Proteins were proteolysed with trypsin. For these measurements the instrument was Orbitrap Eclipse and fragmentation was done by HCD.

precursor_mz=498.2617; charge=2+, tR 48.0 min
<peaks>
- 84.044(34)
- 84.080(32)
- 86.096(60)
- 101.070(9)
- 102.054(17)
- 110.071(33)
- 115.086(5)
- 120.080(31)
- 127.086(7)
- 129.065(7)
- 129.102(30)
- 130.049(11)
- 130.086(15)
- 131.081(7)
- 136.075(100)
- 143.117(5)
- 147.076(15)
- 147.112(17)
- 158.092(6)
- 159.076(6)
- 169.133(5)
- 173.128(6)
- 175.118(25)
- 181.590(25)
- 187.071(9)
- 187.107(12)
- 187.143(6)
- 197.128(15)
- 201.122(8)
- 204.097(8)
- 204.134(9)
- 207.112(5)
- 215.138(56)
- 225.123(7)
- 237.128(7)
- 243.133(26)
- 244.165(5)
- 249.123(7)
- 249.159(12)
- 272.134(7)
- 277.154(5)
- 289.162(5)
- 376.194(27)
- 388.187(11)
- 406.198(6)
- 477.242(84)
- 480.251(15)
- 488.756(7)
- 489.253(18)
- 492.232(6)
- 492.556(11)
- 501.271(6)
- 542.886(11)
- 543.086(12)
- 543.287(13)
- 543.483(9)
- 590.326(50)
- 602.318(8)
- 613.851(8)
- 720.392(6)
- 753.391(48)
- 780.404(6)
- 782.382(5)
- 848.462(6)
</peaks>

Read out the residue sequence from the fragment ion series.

In neutral form, the 2+ precursor at m/z 498.2617 has a mass of 994.509 Da.

y ladder as read from the C-terminus, with water plus a proton (19.018) as the base:
y1 175.118: +156.100 = R
y2 289.162: +114.044 = N
y3 376.194: +87.032 = S
y4 477.242: +101.048 = T
y5 590.326: +113.084 = L/I
y6 753.391: +163.065 = Y
Between the last y ion and the whole peptide (MH+): 242.13 = perhaps E + L/I, or K + N (order unknown)

Reading from the N-terminal end, the b series starts at a proton (1.007):
b2 243.133: +242.126 = perhaps E + L/I, or K + N (order unknown)
b3 406.198: +163.065 = Y

These steps get as far as <242.126>YLTSNR, leaving the gaps open. Mass does not tell L from I, so L stands for either.

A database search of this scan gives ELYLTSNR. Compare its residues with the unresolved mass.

EL weighs 242.127, for the gap of 242.126.
Peptide mass: 994.508 Da (calculated).

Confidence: firm, 99%
Assigned peaks: 175.12 (y(1)); 289.16 (y(2)); 376.19 (y(3)); 477.24 (y(4)); 590.33 (y(5)); 753.39 (y(6)); 243.13 (b(2)); 406.20 (b(3)); 158.09 (y(1)-17); 272.13 (y(2)-17); 848.46 (y(7)-18); 225.12 (b(2)-18); 388.19 (b(3)-18); 501.27 (b(4)-18); 602.32 (b(5)-18); 102.05 (a(1)); 215.14 (a(2)); 489.25 (parent-18^2+); 249.16 (int(LY-28)); 277.15 (int(LY)); 84.04 (imm. E-18); 86.10 (imm. L/I); 136.08 (imm. Y)